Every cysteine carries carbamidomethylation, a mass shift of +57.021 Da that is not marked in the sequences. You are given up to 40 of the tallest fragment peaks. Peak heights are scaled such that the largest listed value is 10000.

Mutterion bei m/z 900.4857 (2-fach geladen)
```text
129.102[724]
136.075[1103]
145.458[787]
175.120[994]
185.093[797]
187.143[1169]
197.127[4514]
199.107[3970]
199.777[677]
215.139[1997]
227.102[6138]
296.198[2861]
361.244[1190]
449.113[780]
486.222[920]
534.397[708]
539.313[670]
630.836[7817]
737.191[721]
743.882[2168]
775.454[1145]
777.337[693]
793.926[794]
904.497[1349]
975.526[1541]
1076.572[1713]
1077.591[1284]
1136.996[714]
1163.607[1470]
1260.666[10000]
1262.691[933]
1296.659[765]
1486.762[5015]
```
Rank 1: LTVPEPSTAETELATLK
Match probability: 0.99
PTMs: none
Mass error: +0.2 ppm
Protein: Eisosome protein 1 (ASPBRDRAFT_45014, A0A1L9UGF9)
Order taken from the database: L1-T2, P4-E5, T11-A14, T15-K17
Annotation: 129.102 [y(1)-H2O], 185.093 [int PS], 187.143 [a(2)], 197.127 [b(2)-H2O], 199.107 [int PE-CO], 215.139 [b(2)], 227.102 [int PE], 296.198 [b(3)-H2O], 361.244 [y(3)], 486.222 [int PSTAE], 630.836 [y(12)++], 743.882 [y(14)++], 775.454 [y(7)], 904.497 [y(8)], 975.526 [y(9)], 1076.572 [y(10)], 1163.607 [y(11)], 1260.666 [y(12)], 1486.762 [y(14)]

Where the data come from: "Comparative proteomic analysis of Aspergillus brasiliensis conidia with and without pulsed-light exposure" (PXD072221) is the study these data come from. The origin of the sample is Aspergillus brasiliensis CBS 101740. Conditions of this sample: strain: CBS 101740; material: conidia; treatment: untreated control; dose: 0 J/cm2. The proteins were cleaved with trypsin. The instrument used was Q Exactive HF.